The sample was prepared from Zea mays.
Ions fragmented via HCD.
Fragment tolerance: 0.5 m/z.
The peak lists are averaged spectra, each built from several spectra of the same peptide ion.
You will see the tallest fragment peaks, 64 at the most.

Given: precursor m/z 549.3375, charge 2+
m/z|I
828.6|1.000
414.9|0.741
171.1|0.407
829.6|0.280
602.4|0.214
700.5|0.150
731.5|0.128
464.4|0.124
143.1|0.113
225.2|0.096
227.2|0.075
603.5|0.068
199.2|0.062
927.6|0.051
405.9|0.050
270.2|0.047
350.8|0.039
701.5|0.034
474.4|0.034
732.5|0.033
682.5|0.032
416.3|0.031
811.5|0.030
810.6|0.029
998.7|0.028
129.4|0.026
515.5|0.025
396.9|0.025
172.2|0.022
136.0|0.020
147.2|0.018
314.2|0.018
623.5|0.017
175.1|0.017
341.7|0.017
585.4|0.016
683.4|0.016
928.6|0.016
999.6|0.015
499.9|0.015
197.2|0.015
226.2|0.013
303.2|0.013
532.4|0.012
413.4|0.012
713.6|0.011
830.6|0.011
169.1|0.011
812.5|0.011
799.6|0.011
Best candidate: VAVPESVLRK (99%)
Modifications: none | Chemical formula: C49H88N14O14 | Theoretical neutral mass: 1096.6604 Da | Matched intensity: 82%
Interpreted peaks: 143.1 [a2], 147.2 [y1], 171.1 [b2], 270.2 [b3], 405.9 [y7-H2O^2], 414.9 [y7^2], 416.3 [y3], 464.4 [y8^2], 515.5 [y4], 602.4 [y5], 603.5 [y5 isotope], 682.5 [b7], 683.4 [b7 isotope], 731.5 [y6], 732.5 [y6 isotope], 810.6 [y7-H2O], 811.5 [y7-NH3], 812.5 [y7-NH3 isotope], 828.6 [y7], 829.6 [y7 isotope], 927.6 [y8], 928.6 [y8 isotope], 998.7 [y9], 999.6 [y9 isotope]